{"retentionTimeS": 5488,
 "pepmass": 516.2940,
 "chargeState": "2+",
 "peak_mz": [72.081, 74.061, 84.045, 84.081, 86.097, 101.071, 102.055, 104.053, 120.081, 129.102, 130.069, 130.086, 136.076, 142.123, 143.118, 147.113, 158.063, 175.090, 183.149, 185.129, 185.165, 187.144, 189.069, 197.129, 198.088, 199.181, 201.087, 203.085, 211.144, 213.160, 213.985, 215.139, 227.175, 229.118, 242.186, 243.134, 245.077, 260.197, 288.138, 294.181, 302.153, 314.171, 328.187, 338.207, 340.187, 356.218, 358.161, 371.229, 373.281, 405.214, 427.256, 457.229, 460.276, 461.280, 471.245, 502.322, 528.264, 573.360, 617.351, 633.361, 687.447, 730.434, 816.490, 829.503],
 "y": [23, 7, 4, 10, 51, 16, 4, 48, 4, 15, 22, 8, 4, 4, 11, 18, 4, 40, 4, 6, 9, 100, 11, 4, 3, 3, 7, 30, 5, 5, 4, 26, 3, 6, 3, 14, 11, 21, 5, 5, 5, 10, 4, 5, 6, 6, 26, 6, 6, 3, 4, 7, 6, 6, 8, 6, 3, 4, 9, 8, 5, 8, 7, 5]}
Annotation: 147.113 = y(1), 260.197 = y(2), 373.281 = y(3), 502.322 = y(4), 617.351 = y(5), 730.434 = y(6), 829.503 = y(7), 203.085 = b(2), 302.153 = b(3), 129.102 = y(1)-18, 130.086 = y(1)-17, 242.186 = y(2)-18, 175.090 = a(2), 328.187 = internal-VID, 338.207 = internal-ELL-18, 356.218 = internal-ELL, 358.161 = internal-IDE, 457.229 = internal-VIDE, 471.245 = internal-IDEL, 72.081 = imm. V, 84.045 = imm. E-18, 84.081 = imm. K-17, 86.097 = imm. L/I, 102.055 = imm. E, 104.053 = imm. M
Putative peptide: MAVIDELLK
Confidence in the match: secure
Chemical formula: C46H82N10O14S | Calculated monoisotopic mass: 1030.5733 Da | Precursor mass error: +0.2 ppm | Share of listed intensity explained: 50% | Bonds covered: 7 of 8 | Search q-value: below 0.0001 | Measured neutral mass: 1030.573 Da | Order not fixed by the main ion series: M1-A2

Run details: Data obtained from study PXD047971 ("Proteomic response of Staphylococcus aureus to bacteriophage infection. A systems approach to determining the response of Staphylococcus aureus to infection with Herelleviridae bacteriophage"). Sample organism: Staphylococcus aureus. Digested with trypsin. MS instrument: Q Exactive HF.